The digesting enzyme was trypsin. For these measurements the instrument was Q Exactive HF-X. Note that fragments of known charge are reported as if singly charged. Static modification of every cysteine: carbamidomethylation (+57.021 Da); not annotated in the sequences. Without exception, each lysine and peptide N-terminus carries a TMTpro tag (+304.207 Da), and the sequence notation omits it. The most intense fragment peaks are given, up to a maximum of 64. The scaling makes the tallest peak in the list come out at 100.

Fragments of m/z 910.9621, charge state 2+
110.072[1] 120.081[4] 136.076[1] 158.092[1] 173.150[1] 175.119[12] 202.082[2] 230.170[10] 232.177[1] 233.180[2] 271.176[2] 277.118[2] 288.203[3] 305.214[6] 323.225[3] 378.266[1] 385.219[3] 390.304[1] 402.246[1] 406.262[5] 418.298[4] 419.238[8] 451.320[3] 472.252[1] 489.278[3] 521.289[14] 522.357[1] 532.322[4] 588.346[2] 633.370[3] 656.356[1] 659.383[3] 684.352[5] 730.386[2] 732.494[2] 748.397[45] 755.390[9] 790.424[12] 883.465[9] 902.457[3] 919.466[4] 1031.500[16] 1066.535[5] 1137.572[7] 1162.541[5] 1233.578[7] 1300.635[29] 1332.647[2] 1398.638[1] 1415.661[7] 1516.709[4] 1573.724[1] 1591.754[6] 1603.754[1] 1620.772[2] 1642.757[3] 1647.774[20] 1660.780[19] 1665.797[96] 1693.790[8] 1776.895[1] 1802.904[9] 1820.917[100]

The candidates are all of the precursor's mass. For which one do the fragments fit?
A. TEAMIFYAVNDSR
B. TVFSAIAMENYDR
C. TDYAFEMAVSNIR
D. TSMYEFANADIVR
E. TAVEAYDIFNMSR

C = TDYAFEMAVSNIR. Per candidate, the matched b and y ions number 3 for A, 3 for B, 21 for C, 3 for D and 3 for E.

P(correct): 99%
Peak identities:
- 120.08: immonium F
- 136.08: immonium Y
- 158.09: y1-NH3
- 175.12: y1
- 271.18: y2-NH3
- 288.20: y2
- 305.21: whole tag
- 378.27: a1
- 385.22: y3-NH3
- 402.25: y3
- 406.26: b1
- 472.25: y4-NH3
- 489.28: y4
- 521.29: b2
- 588.35: y5
- 656.36: a3
- 659.38: y6
- 684.35: b3
- 755.39: b4
- 790.42: y7
- 902.46: b5
- 919.47: y8
- 1031.50: b6
- 1066.54: y9
- 1137.57: y10
- 1162.54: b7
- 1233.58: b8
- 1300.64: y11
- 1332.65: b9
- 1398.64: y12-NH3
- 1415.66: y12
- 1820.92: p